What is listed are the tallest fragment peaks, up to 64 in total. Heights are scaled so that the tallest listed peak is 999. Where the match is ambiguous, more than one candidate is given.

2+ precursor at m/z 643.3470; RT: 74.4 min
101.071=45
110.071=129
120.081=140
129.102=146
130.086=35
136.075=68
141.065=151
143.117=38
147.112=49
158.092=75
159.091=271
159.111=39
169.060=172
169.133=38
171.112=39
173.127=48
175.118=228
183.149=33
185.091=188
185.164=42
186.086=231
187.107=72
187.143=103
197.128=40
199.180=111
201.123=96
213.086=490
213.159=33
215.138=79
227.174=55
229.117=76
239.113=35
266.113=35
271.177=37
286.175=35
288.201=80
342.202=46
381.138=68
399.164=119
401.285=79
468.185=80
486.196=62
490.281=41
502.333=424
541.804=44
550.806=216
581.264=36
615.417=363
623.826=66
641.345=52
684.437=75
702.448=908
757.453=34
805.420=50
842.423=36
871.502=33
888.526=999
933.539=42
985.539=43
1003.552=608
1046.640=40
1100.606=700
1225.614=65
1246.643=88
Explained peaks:
175.12	y1 +R
288.20	y2 +L
401.29	y3 +L
502.33	y4 +T
615.42	y5 +I
702.45	y6 +S
888.53	y7 +W
1003.55	y8 +D
1100.61	y9 +P
550.81	y9++
186.09	b2 +AN
271.18	y2-NH3
684.44	y6-H2O
871.50	y7-NH3
985.54	y8-H2O
541.80	y9-H2O++
169.06	b2-NH3
266.11	b3-NH3
381.14	b4-NH3
158.09	a2
173.13	int SI-CO
185.09	int PD-CO
187.14	int IT-CO
197.13	int IT-H2O
199.18	int LL-CO
201.12	int SI
213.09	int PD
215.14	int IT
227.17	int LL
399.16	int PDW
486.20	int PDWS
159.09	imm. W
Best candidate: ANPDWSITLLR
Estimated confidence: 99%
Modified residues: none
Chemical formula: C58H92N16O17
Protein's organism: Vibrio cholerae
Measured neutral mass: 1284.679 Da
Residues whose order the peaks leave open: A1-N2

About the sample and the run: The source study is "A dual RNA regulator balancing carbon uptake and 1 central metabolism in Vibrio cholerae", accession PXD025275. Biological source: Vibrio cholerae O1 biovar El Tor str. N16961. Enzyme used for proteolysis: trypsin. Fragmentation by HCD; spectra measured on Q Exactive Plus.